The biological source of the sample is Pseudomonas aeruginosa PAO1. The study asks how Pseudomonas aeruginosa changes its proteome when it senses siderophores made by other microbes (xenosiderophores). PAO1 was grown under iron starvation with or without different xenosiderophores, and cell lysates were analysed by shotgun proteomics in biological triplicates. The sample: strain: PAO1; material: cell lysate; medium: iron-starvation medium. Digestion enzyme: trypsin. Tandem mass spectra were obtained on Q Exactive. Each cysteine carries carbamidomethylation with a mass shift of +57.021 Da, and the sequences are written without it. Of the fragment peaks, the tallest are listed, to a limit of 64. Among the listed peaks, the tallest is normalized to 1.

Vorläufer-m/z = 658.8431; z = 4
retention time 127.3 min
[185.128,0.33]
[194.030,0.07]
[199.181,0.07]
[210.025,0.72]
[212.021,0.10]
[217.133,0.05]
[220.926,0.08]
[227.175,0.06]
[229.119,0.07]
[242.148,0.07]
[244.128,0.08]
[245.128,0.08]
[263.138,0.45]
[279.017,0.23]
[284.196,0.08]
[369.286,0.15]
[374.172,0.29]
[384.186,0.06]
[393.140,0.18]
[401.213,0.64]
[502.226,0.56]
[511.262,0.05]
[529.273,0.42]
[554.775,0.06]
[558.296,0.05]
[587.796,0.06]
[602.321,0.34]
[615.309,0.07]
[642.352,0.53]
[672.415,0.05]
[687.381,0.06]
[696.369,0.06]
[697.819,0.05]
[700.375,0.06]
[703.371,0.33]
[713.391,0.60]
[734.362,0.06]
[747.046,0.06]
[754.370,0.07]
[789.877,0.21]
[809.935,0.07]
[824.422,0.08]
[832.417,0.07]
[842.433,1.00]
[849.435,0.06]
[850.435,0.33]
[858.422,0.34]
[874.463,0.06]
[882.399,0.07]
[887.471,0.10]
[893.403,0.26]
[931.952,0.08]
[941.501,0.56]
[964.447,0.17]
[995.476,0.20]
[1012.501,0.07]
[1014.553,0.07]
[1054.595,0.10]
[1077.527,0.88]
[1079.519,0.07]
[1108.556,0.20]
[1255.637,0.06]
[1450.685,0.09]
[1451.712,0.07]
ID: ALEAQAHQDLPFEQLVEALQPER 99%
Modified residues: none | Calculated mass: 2631.3293 Da | Precursor error: +5.3 ppm | Explained intensity: 56% | Backbone bonds with an ion: 12 of 22 | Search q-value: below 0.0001 | Order not fixed by the main ion series: A1-L2, E3-D9, F12-E13, P21-R23
Fragment assignments: 401.21 -> y3 | 529.27 -> y4 | 642.35 -> y5 | 713.39 -> y6 | 842.43 -> y7 | 941.50 -> y8 | 1054.60 -> y9 | 185.13 -> b2 | 964.45 -> b9 | 1077.53 -> b10 | 587.80 -> b11^2+ | 1450.69 -> b13 | 789.88 -> b14^2+ | 384.19 -> y3-17 | 511.26 -> y4-18 | 696.37 -> y6-17 | 824.42 -> y7-18 | 217.13 -> internal PF-28 | 229.12 -> internal DL | 242.15 -> internal QL | 245.13 -> internal PF | 374.17 -> internal PFE | 502.23 -> internal PFEQ | 615.31 -> internal PFEQL